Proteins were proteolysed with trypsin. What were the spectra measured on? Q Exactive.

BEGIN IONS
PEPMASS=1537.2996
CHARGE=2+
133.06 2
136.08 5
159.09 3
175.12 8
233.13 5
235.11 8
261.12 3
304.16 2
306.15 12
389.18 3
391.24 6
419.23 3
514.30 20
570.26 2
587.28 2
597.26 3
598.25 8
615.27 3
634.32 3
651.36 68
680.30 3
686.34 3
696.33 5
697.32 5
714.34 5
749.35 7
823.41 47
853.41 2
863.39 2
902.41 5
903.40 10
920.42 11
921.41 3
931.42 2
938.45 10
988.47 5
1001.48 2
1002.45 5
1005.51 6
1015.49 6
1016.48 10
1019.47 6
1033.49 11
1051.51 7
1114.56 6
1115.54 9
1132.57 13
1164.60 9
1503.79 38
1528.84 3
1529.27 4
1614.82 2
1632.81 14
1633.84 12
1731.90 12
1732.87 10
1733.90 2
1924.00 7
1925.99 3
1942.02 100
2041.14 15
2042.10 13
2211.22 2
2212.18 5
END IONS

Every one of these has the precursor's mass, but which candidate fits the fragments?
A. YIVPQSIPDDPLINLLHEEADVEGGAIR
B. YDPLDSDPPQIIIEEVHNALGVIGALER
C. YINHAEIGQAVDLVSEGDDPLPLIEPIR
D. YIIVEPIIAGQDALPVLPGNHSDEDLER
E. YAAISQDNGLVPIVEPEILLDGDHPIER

Option E: YAAISQDNGLVPIVEPEILLDGDHPIER.

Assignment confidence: 0.99
Identified fragments: y1 = 175.12; y2 = 304.16; y4 = 514.30; y5 = 651.36; y7 = 823.41; y8 = 938.45; y9 = 1051.51; y10 = 1164.60; y13 = 1503.79; y14 = 1632.81; y15 = 1731.90; y17 = 1942.02; y20 = 2211.22; b2 = 235.11; b3 = 306.15; b4 = 419.23; b6 = 634.32; b7 = 749.35; b8 = 863.39; b9 = 920.42; b10 = 1033.49; b11 = 1132.57; y8-NH3 = 921.41; y14-H2O = 1614.82; b9-H2O = 902.41; b9-NH3 = 903.40; b10-H2O = 1015.49; b10-NH3 = 1016.48; b11-H2O = 1114.56; b11-NH3 = 1115.54; a4 = 391.24; a10 = 1005.51; immonium Y = 136.08